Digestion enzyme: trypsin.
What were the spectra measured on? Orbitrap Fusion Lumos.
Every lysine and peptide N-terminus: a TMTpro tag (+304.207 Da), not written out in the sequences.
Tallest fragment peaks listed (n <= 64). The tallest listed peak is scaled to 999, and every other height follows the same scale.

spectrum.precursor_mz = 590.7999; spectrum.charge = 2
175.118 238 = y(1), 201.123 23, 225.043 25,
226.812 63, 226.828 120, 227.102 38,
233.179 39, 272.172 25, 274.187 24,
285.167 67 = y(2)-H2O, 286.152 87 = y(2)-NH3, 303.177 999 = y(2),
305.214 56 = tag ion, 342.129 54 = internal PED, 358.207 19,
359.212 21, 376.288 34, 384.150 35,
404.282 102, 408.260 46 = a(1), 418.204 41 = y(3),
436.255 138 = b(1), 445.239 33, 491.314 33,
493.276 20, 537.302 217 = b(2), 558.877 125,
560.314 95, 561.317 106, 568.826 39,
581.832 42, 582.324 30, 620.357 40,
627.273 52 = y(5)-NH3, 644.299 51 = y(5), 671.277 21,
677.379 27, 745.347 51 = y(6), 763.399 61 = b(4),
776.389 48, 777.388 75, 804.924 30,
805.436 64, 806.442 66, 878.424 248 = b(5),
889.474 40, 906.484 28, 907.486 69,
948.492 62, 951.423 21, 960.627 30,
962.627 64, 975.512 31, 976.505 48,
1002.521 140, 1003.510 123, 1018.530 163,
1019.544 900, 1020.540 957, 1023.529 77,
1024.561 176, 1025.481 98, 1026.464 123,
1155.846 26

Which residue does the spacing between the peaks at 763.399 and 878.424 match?
Subtraction gives 115.025, which matches the residue mass of aspartate (D) (115.027).

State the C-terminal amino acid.
It is arginine (R).

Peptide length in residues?
The peptide is 7 residues long.

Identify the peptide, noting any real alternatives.
* MTPEDQR 98%
Likely co-fragmented peptide: VSEGQTVR (2+, m/z 590.34): y(2) 274.187, b(2) 491.314, y(5) 560.314, b(3) 620.357, b(4) 677.379, y(7) 776.389, b(5) 805.436, b(6) 906.484